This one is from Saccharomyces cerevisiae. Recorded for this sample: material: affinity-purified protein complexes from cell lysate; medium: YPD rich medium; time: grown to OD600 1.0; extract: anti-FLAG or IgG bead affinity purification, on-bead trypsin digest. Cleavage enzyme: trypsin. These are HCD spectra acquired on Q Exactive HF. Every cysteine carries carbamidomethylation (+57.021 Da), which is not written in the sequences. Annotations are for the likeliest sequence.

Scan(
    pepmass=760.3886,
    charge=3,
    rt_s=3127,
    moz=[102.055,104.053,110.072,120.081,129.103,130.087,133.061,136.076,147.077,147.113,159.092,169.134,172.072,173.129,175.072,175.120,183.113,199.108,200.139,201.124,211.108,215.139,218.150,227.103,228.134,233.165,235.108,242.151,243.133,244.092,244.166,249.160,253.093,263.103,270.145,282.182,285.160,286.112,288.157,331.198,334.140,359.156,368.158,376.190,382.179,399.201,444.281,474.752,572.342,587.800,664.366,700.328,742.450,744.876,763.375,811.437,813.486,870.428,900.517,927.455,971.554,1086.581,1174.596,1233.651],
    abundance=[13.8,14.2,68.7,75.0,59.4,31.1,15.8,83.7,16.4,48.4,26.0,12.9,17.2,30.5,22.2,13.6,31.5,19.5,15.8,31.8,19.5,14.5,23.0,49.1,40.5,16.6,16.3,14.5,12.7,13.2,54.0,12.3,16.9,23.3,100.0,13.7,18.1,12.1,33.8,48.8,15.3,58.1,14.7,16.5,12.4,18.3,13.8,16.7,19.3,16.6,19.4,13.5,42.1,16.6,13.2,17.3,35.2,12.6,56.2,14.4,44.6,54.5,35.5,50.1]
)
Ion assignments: [(147.113, "y1 +K"), (218.150, "y2 +A"), (664.366, "y6"), (811.437, "y7 +F"), (474.752, "y8++ +H"), (1174.596, "y10 +PE"), (587.800, "y10++"), (763.375, "y13++ +HDV"), (228.134, "b2 +LN"), (285.160, "b3 +G"), (399.201, "b4 +N"), (129.103, "y1-H2O"), (130.087, "y1-NH3"), (201.124, "y2-NH3"), (211.108, "b2-NH3"), (200.139, "a2"), (334.140, "internal FGE"), (102.055, "E immonium"), (110.072, "H immonium"), (120.081, "F immonium")]
Ranked matches:
1. LNGNIIEHDVPEHFFGELAK, probability 99%
Modifications: none
Formula: C104H155N27O31
Matched intensity: 33%
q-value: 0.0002
Organism: Saccharomyces cerevisiae
Precursor neutral mass: 2278.144 Da
Order taken from the database: L1-N2, I5-E7, H8-V10, P11-E12, F15-L18